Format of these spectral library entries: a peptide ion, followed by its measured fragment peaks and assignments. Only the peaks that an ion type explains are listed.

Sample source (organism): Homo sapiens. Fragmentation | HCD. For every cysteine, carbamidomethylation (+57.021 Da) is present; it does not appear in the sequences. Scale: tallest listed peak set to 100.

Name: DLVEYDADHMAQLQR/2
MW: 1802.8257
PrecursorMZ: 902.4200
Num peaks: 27
110.071 3 imm H
136.076 9 imm Y
175.119 32 y1
201.124 42 a2
229.118 100 b2
303.178 8 y2
328.187 41 b3
416.262 9 y3
457.229 22 b4
526.312 5 y4-H2O
544.320 9 y4
615.363 38 y5
729.825 9 y12-H2O++
738.833 10 y12++
746.396 33 y6
788.364 26 y13++
883.460 54 y7
893.910 11 parent-NH3++
998.484 31 y8
1058.448 7 b9
1069.530 35 y9
1184.543 39 y10
1189.479 9 b10
1347.614 28 y11
1348.620 30 y11 13C
1476.672 17 y12
1477.670 30 y12 13C
Match confidence: very high